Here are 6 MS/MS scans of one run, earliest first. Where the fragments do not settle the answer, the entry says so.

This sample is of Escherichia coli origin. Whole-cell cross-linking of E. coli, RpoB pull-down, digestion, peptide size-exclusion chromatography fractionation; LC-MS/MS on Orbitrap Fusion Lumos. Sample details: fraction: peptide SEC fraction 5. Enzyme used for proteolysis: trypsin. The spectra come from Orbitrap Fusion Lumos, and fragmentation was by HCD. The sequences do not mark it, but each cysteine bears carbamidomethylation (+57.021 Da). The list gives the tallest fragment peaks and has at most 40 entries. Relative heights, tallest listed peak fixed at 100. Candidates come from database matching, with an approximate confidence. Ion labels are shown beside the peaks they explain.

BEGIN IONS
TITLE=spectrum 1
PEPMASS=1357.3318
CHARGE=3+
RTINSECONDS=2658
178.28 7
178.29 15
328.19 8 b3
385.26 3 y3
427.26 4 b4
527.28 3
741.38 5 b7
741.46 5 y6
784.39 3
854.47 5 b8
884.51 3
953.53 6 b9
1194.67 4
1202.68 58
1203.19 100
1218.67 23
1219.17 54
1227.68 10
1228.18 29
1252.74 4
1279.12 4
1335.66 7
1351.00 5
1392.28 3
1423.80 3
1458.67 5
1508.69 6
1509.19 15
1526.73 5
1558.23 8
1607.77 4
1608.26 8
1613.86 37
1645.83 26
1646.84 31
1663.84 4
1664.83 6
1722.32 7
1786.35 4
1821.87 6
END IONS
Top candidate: LVDVAQDLVVTEDDCGTHEGIM(+15.99)M(+15.99)TPVIEGGDVKEPLR (prob. 60%)

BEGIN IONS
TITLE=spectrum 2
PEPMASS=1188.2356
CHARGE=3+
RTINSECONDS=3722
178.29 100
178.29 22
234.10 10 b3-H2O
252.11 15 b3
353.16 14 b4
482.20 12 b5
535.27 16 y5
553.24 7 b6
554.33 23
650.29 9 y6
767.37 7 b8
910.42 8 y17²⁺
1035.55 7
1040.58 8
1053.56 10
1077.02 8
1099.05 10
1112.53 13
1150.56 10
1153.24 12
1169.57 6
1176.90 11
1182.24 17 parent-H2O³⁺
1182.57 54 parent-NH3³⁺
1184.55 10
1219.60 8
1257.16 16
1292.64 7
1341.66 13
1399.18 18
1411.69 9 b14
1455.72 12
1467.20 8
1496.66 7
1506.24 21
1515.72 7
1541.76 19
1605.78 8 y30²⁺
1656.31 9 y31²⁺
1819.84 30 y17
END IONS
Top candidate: GGHTEATIDLMTLAGFKPAGVLCELTNDDGTMAR (prob. 90%)
Share of listed intensity explained: 37% | Cleavages seen: 9 of 33 | Residues whose order the peaks leave open: G1-H3, T7-I8, D9-A14, G15-K17, P18-D28, G30-R34

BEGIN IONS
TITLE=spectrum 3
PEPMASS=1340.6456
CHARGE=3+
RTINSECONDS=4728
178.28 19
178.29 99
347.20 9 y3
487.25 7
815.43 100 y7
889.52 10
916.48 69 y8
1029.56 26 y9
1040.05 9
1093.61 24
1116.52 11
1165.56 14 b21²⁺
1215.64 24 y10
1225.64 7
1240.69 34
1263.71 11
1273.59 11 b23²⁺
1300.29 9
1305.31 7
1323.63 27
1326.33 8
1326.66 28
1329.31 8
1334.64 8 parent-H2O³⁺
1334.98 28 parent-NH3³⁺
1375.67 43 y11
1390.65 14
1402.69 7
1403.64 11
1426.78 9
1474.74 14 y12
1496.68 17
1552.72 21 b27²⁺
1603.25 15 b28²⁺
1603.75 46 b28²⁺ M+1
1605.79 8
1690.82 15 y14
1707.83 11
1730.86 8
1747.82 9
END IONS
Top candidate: VWGALFSCVSHGPFALQEDEVSEVCWLTPEEITAR (prob. 90%)
Share of listed intensity explained: 52% | Cleavages seen: 8 of 34 | Residues whose order the peaks leave open: V1-V21, S22-E23, P29-I32, T33-R35

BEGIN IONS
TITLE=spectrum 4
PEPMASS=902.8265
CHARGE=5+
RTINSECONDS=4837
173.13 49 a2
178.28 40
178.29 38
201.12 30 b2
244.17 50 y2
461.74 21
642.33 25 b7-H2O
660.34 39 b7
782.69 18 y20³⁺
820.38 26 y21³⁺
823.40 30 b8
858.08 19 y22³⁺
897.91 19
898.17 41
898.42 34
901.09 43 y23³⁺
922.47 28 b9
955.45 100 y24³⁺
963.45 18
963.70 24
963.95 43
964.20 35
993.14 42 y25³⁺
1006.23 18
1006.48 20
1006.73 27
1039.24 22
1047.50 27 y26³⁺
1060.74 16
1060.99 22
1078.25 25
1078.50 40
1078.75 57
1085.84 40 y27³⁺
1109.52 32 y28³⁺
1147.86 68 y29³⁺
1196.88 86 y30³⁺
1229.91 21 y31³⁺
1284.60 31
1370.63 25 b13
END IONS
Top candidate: SLASMGIYVFDADYLYELLEEDDRDENSSHDFGKDLIPK (prob. 90%)
Share of listed intensity explained: 57% | Cleavages seen: 15 of 38 | Residues whose order the peaks leave open: S1-L2, A3-I7, E20-I37, P38-K39

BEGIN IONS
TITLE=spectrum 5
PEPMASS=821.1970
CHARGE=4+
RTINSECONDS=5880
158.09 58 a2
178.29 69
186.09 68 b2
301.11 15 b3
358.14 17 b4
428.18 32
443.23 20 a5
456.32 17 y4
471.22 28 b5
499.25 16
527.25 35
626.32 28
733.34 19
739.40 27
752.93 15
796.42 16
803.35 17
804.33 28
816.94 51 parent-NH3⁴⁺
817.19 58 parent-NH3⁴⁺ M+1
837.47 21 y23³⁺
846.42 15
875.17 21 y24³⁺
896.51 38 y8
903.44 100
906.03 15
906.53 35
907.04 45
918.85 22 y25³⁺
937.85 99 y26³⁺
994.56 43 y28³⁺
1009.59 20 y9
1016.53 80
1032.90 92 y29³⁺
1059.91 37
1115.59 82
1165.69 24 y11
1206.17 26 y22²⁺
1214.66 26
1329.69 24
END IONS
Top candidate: NADGLGMLVAQAAHAFLLWHGVLPDVEPVIK (prob. 90%)
Share of listed intensity explained: 49% | Cleavages seen: 12 of 30 | Residues whose order the peaks leave open: N1-A2, A10-H20, G21-V22, P24-E27, P28-K31

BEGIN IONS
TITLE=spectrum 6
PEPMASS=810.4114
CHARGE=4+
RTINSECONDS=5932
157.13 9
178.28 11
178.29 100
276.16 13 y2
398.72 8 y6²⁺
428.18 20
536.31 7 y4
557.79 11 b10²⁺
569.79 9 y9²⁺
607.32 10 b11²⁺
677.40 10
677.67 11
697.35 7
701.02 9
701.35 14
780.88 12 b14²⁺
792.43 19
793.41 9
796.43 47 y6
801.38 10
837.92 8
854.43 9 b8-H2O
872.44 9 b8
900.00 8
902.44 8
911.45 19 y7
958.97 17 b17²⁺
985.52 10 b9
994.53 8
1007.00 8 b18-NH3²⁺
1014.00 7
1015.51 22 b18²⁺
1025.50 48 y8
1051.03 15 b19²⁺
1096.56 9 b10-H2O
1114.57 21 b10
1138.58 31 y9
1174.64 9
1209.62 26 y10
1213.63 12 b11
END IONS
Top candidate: ELGTKDDLLEVAM(+15.99)ELENIALNDPYFIEK (prob. 90%)
Share of listed intensity explained: 58% | Cleavages seen: 13 of 27 | Residues whose order the peaks leave open: E1-L8, A12-E14, L15-N17, P23-Y24, F25-I26, E27-K28